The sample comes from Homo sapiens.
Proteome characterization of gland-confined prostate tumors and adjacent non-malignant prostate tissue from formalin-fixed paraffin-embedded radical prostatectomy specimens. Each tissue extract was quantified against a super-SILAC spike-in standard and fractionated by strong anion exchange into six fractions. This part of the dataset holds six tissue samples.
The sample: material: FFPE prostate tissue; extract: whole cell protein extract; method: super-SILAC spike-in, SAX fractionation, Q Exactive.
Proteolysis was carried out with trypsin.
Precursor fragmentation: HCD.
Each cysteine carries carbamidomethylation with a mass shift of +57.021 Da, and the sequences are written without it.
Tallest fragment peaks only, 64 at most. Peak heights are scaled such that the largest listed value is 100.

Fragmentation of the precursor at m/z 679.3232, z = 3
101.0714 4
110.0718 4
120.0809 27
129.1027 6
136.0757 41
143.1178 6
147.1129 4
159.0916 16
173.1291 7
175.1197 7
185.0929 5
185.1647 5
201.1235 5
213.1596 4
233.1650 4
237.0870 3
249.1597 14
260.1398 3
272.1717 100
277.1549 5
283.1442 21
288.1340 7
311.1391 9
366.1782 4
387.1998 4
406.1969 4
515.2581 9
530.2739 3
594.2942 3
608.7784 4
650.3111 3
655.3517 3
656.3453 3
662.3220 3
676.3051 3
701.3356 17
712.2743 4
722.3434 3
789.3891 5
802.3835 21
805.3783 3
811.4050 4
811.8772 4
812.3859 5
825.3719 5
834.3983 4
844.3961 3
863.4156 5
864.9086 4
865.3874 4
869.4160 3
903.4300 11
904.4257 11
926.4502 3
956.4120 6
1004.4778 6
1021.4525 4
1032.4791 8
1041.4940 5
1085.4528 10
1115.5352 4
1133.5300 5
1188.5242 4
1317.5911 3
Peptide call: YFLN[Deamidated]HIDQTTTWQDPR
Estimated probability: 99%
Lower-ranked matches: -
Mods: deamidation on N4 | Formula: C92H130N24O29 | Calculated mass: 2034.9436 Da | Precursor error: +2.1 ppm | Explained intensity: 68% | Backbone bonds with an ion: 12 of 15 | Taxon: Homo sapiens | Residues whose order the peaks leave open: Y1-F2, L3-H5
Ion assignments: 101.0714 = imm. Q | 110.0718 = imm. H | 120.0809 = imm. F | 136.0757 = imm. Y | 159.0916 = imm. W | 175.1197 = y1 | 260.1398 = int. TW-CO | 272.1717 = y2 | 283.1442 = a2 | 288.1340 = int. TW | 311.1391 = b2 | 366.1782 = int. LN[Deamidated]H | 387.1998 = y3 | 515.2581 = y4 | 608.7784 = b10-H2O^2 | 676.3051 = b5 | 701.3356 = y5 | 789.3891 = b6 | 802.3835 = y6 | 825.3719 = b13^2 | 863.4156 = y14^2 | 903.4300 = y7 | 904.4257 = b7 | 1004.4778 = y8 | 1032.4791 = b8 | 1133.5300 = b9 | 1317.5911 = b11-H2O